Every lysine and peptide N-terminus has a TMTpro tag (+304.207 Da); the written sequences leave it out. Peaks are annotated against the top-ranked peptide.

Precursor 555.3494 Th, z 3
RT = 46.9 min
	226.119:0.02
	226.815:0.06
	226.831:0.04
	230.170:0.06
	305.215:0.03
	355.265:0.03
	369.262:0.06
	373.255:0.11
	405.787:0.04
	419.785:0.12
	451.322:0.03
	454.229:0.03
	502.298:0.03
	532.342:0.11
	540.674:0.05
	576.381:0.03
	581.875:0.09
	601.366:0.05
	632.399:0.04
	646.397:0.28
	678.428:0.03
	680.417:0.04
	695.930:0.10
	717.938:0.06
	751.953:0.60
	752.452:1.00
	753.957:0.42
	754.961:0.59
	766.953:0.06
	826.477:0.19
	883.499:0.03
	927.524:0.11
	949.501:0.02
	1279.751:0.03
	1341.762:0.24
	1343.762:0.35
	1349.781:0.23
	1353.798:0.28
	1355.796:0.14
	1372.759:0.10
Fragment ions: {"y3 +VVR": 373.255, "y4 +E": 502.298, "y5 +V": 601.366, "y7 +PQ": 826.477, "y8 +T": 927.524, "b1++ +K": 369.262, "b2++ +T": 419.785, "b4++ +PQ": 532.342, "b5++ +V": 581.875, "b6++ +E": 646.397, "b7++ +V": 695.930, "int. PQVE": 454.229, "tag ion": 305.215}
Proposed peptide: KTPQVEVVR (high, 99%)
Formula: C62[13C]14H132N16[15N]4O20
Source protein: Outer membrane protein beta-barrel domain-containing protein (Bd0486, Q6MQI0)
Position in protein: 110-118
Organism: Bdellovibrio bacteriovorus
Observed mass: 1663.026 Da
Residues whose order the peaks leave open: P3-Q4, V8-R9

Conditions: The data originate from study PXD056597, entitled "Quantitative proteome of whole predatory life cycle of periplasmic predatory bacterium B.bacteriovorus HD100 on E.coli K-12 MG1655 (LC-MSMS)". Source organism: Bdellovibrio bacteriovorus HD100. Sample conditions: strain: HD100 and K-12 MG1655; material: cell pellet; genotype: wild type; medium: Ca/HEPES buffer. Digested with trypsin. Tandem mass spectra were obtained on Orbitrap Fusion Lumos.